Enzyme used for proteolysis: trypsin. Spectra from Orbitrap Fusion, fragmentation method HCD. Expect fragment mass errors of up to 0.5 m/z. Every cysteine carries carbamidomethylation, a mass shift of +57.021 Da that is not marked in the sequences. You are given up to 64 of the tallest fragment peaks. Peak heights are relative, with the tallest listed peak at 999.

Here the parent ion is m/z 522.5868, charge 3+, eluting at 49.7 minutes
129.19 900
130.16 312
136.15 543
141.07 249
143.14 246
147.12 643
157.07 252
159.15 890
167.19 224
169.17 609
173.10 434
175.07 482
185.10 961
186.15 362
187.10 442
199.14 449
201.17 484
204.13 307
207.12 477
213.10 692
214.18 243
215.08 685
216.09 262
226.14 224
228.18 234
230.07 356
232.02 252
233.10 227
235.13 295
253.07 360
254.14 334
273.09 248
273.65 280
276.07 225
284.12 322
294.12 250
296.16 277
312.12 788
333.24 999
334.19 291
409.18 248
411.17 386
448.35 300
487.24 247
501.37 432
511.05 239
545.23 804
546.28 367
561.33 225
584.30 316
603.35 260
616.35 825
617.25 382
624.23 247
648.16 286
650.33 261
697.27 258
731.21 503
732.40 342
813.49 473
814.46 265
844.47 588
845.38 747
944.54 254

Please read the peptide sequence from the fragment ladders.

Precursor: m/z 522.5868; charge: 3+; neutral mass: 1564.739 Da.

The y-ion series, read from the C-terminus, with a start of 19.018 (water plus a proton):
y1 175.07: +156.05 = R
y2 276.07: +101.00 = T
y3 333.24: +57.17 = G
y4 448.35: +115.11 = D
y5 545.23: +96.88 = P
y6 616.35: +71.12 = A
y7 731.21: +114.86 = D
y8 844.47: +113.26 = L/I
The gap from the last y ion to the whole peptide (MH+) is 721.28, which corresponds to a gap (residues unknown)

Reading the b ions from the N-terminus, with a proton (1.007) as the start:
b2 213.10: +212.09 = possibly D + P, or L/I + V (order not shown)
b3 312.12: +99.02 = V

The complement of y 844.47 lies 410.16 from b 312.12: a gap (residues unknown)

What the steps support is [212.09 Da]V[410.16 Da]LDAPDGTR; they leave the rest open. Mass does not tell L from I, so L stands for either.

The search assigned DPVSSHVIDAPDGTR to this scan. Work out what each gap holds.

- DP: calculated 212.080, observed 212.09
- SSHV: calculated 410.191, observed 410.16
Its calculated mass is 1564.748 Da, and the precursor gives 1564.739.

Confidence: very strong
Ions assigned:
157.07,y1-H2O
167.19,y3++
175.07,y1
185.10,a2
213.10,b2
273.09,y5++
276.07,y2
284.12,a3
294.12,b3-H2O
312.12,b3
333.24,y3
409.18,b8-H2O++
448.35,y4
545.23,y5
546.28,y5 isotope
584.30,y11++
616.35,y6
731.21,y7
844.47,y8